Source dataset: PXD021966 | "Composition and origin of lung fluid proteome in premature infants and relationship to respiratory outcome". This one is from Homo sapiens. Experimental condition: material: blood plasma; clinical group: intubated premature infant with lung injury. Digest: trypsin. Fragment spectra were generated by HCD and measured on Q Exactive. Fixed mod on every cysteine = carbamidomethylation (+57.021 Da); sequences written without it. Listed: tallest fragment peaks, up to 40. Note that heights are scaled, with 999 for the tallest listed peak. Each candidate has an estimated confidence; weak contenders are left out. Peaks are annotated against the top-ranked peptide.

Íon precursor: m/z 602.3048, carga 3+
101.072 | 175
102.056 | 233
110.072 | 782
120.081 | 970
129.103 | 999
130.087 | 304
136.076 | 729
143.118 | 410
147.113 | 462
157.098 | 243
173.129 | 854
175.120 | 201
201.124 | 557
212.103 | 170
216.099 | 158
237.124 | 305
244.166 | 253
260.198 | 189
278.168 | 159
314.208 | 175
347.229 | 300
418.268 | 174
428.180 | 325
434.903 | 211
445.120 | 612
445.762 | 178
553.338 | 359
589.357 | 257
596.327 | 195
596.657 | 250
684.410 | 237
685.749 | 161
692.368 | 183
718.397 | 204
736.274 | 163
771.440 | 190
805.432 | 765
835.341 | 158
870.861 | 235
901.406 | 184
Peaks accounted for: 147.11 is y1 +K, 260.20 is y2 +L, 347.23 is y3 +S, 589.36 is y5 +EL, 718.40 is y6 +E, 805.43 is y7 +S, 201.12 is b2 +SL, 314.21 is b3 +L, 901.41 is b9, 129.10 is y1-H2O, 130.09 is y1-NH3, 173.13 is a2, 428.18 is internal PSGGE, 102.06 is Imm-E
Sequences that fit:
1. SLLCPSGGEVSEELSLK - 0.99
Mods: only the fixed ones
Chemical formula: C76H129N19O29S
Monoisotopic mass: 1803.8924 Da
Error: +0.1 ppm
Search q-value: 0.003
Source protein: Alpha-2-macroglobulin (A2M, P01023)
Taxon: Homo sapiens
Precursor neutral mass: 1803.893 Da